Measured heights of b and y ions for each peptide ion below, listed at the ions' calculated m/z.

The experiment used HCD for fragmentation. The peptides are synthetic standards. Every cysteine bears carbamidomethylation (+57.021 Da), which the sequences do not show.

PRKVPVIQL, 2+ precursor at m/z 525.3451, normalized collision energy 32
132.102 14 y1
241.166 1 b4^2+
254.161 6 b2
260.160 33 y2
289.692 9 b5^2+
339.227 37 b6^2+
373.245 11 y3
395.769 35 b7^2+
459.798 28 b8^2+
481.325 34 b4
569.366 9 y5
578.377 4 b5
677.446 80 b6
790.530 100 b7
918.588 10 b8

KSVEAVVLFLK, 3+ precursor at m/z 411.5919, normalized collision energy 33
147.113 92 y1
260.197 73 y2
315.203 23 b3
407.265 74 y3
444.245 22 b4
515.282 100 b5
520.349 87 y4
614.351 57 b6
619.418 53 y5

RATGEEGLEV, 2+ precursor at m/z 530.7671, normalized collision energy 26
118.086 17 y1
228.146 1 b2
247.129 13 y2
322.654 3 b6^2+
329.193 1 b3
351.164 13 b7^2+
360.213 1 y3
386.215 1 b4
407.706 9 b8^2+
417.234 1 y4
472.228 8 b9^2+
515.257 7 b5
546.277 1 y5
644.300 13 b6
701.321 72 b7
814.405 100 b8
943.448 52 b9

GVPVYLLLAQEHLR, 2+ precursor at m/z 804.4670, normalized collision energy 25
157.097 1 b2
175.119 4 y1
254.150 3 b3
288.203 3 y2
353.218 3 b4
425.262 4 y3
490.288 1 y8^2+
516.282 5 b5
546.830 1 y9^2+
554.305 5 y4
628.362 8 y10^2+
629.366 7 b6
677.896 1 y11^2+
682.363 11 y5
717.411 1 b13^2+
726.422 100 y12^2+
742.450 6 b7
753.400 24 y6
775.956 1 y13^2+
855.534 5 b8
866.484 20 y7
926.571 3 b9
979.568 17 y8
1054.630 1 b10
1092.652 10 y9
1183.672 1 b11
1255.716 8 y10
1320.731 1 b12
1354.784 2 y11
1433.815 1 b13
1451.837 2 y12

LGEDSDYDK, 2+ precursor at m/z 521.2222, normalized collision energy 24
147.113 12 y1
171.113 44 b2
300.155 7 b3
415.182 7 b4
436.169 9 y7^2+
627.262 18 y5
742.289 35 y6
871.332 40 y7
928.353 100 y8

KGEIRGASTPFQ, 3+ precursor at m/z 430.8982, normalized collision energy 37
147.076 100 y1
186.124 3 b2
294.145 7 y2
315.166 2 b3
321.190 1 b6^2+
356.709 5 b7^2+
400.225 15 b8^2+
450.749 42 b9^2+
499.275 6 b10^2+
641.373 1 b6
712.410 4 b7
799.442 6 b8
900.490 11 b9

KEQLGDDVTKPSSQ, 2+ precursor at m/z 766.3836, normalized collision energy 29
147.076 9 y1
234.108 16 y2
258.145 6 b2
321.140 5 y3
386.203 9 b3
418.193 100 y4
499.287 12 b4
546.288 18 y5
556.309 3 b5
606.317 5 b11^2+
637.815 3 y12^2+
647.336 15 y6
649.833 4 b12^2+
671.336 16 b6
693.349 11 b13^2+
746.404 11 y7
786.363 16 b7
861.431 10 y8
885.431 15 b8
976.458 5 y9
986.479 14 b9
1033.480 21 y10
1114.574 41 b10
1146.564 10 y11
1274.622 4 y12
1298.659 1 b12
1385.691 2 b13
1403.665 4 y13

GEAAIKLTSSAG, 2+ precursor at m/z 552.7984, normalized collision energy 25
147.076 60 y2
187.071 100 b2
234.108 19 y3
258.108 80 b3
321.140 21 y4
329.146 62 b4
442.230 42 b5
459.766 9 y10^2+
479.764 12 b10^2+
535.272 17 y6
570.325 14 b6
663.367 94 y7
683.409 24 b7
776.451 96 y8
784.456 42 b8
847.488 73 y9
871.488 15 b9
918.525 85 y10
958.520 62 b10

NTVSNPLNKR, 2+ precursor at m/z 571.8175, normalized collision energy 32
175.119 8 y1
216.098 41 b2
303.214 3 y2
314.200 4 y5^2+
315.166 12 b3
371.222 4 y6^2+
402.198 4 b4
414.738 9 y7^2+
417.257 5 y3
464.272 23 y8^2+
514.796 14 y9^2+
516.241 1 b5
530.341 3 y4
627.394 55 y5
741.437 25 y6
828.469 100 y7
840.421 1 b8
927.537 40 y8
968.516 1 b9
1028.585 1 y9

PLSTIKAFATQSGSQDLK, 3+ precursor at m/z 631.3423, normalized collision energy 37
147.113 100 y1
211.144 69 b2
260.197 52 y2
298.176 16 b3
356.224 17 b7^2+
375.224 16 y3
399.224 27 b4
647.336 36 y6
734.368 75 y7
841.441 15 y16^2+
862.427 19 y8
963.474 26 y9

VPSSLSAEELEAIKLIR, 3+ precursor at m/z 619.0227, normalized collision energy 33
175.119 32 y1
197.128 30 b2
265.195 7 y4^2+
284.160 5 b3
288.203 17 y2
321.737 6 y5^2+
357.255 10 y6^2+
371.193 6 b4
401.287 33 y3
421.777 12 y7^2+
478.319 20 y8^2+
529.382 65 y4
542.840 12 y9^2+
571.309 3 b6
607.361 21 y10^2+
642.346 3 b7
642.466 40 y5
642.880 37 y11^2+
686.396 100 y12^2+
713.503 69 y6
742.938 32 y13^2+
771.388 7 b8
786.454 64 y14^2+
829.970 98 y15^2+
842.546 71 y7
878.496 23 y16^2+
900.431 14 b9
955.630 38 y8
1084.672 33 y9
1213.715 26 y10
1284.752 16 y11
1371.784 21 y12

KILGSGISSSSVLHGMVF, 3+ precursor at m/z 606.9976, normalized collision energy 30
166.086 100 y1
242.186 4 b2
265.155 21 y2
335.218 2 b7^2+
355.270 5 b3
378.734 3 b8^2+
412.292 1 b4
499.324 2 b5
556.345 16 b6
590.276 4 y5
669.429 16 b7
683.888 13 b14^2+
703.360 8 y6
712.399 67 b15^2+
756.461 5 b8
777.919 60 b16^2+
802.428 4 y7
827.453 41 b17^2+
843.493 3 b9
889.460 5 y8
930.525 1 b10
976.492 5 y9
1017.557 2 b11
1063.524 3 y10
1116.626 2 b12
1150.556 3 y11
1229.710 6 b13

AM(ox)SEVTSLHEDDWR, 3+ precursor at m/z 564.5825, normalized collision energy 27
175.119 1 y1
219.080 21 b2
306.112 4 b3
361.198 42 y2
429.180 5 y6^2+
435.154 2 b4
476.225 2 y3
485.723 2 y7^2+
486.726 1 b9^2+
529.239 6 y8^2+
534.223 1 b5
551.248 1 b10^2+
579.762 18 y9^2+
591.252 3 y4
629.297 21 y10^2+
635.271 1 b6
666.275 2 b12^2+
693.818 11 y11^2+
720.295 8 y5
722.303 1 b7
737.334 100 y12^2+
810.852 3 y13^2+
857.354 9 y6
970.438 2 y7
1057.470 3 y8
1158.517 3 y9
1257.586 1 y10

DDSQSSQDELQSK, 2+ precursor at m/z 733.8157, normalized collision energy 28
147.113 13 y1
231.061 25 b2
234.145 30 y2
318.093 20 b3
362.203 19 y3
446.152 9 b4
475.287 12 y4
533.184 12 b5
575.273 6 y10^2+
604.330 8 y5
618.789 7 y11^2+
719.357 20 y6
847.416 13 y7
934.448 47 y8
1021.480 100 y9
1149.538 5 y10